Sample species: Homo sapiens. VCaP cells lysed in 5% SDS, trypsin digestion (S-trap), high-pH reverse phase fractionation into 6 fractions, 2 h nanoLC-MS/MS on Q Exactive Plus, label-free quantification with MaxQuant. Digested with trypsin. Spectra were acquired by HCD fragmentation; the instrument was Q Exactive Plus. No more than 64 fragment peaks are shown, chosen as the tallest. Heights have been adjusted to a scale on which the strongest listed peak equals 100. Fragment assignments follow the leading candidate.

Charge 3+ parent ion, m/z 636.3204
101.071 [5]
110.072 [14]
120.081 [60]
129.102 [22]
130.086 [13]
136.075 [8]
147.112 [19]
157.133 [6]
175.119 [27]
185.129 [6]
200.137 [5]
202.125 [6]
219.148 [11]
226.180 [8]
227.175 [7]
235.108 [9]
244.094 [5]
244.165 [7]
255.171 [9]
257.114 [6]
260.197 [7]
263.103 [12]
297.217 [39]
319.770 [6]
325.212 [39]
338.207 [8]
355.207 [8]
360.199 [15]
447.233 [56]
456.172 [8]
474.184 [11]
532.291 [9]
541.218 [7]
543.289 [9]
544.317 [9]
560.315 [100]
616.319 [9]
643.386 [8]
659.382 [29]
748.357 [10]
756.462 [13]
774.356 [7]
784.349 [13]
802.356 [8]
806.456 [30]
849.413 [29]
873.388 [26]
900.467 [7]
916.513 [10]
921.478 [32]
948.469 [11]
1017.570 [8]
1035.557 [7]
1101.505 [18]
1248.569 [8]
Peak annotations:
  175.12 y1+
  360.20 y3+
  447.23 y4+
  560.32 y5+
  659.38 y6+
  806.46 y7+
  921.48 y8+
  474.18 b4+
  802.36 b8+
  873.39 b9+
  1101.51 b11+
  1248.57 b12+
  543.29 y5-NH3+
  456.17 b4-H2O+
  784.35 b8-H2O+
  157.13 internal AI-CO
  185.13 internal AI
  235.11 internal DF-CO
  263.10 internal DF
  120.08 imm F
Match: KDDN(deam)GIGTAIDFVLSNAR
Assignment confidence: highly likely
Modifications: deamidation on N4; Chemical formula: C81H131N23O30; Explained intensity: 55%; Bond coverage: 10 of 17; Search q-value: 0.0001; Species: Homo sapiens; Observed mass: 1905.939 Da; Order taken from the database: K1-N4, G5-T8, N16-A17